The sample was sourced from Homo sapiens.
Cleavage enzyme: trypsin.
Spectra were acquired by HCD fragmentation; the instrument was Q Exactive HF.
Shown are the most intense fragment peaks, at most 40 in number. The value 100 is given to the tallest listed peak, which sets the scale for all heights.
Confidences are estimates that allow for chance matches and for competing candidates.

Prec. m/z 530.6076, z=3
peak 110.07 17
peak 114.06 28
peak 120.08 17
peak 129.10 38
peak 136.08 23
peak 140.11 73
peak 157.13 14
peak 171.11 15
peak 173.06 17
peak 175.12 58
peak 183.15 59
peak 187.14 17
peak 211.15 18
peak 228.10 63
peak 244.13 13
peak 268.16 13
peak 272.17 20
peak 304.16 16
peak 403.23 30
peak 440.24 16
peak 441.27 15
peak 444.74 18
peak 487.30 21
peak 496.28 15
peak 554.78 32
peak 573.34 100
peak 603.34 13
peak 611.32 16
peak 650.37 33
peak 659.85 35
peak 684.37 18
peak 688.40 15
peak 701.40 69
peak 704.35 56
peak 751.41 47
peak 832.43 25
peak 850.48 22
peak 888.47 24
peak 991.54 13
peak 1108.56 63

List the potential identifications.
DGVPIGYK[+56.0262]GSTFHR
Certainty: highly likely

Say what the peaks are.
y1 175.12; y6 704.35; y7 888.47; y7^2 444.74; y9 1108.56; y9^2 554.78; y10^2 611.32; y11^2 659.85; y11^3 440.24; b2 173.06; a3 244.13; internal PIG 268.16; imm. H 110.07; imm. F 120.08; imm. Y 136.08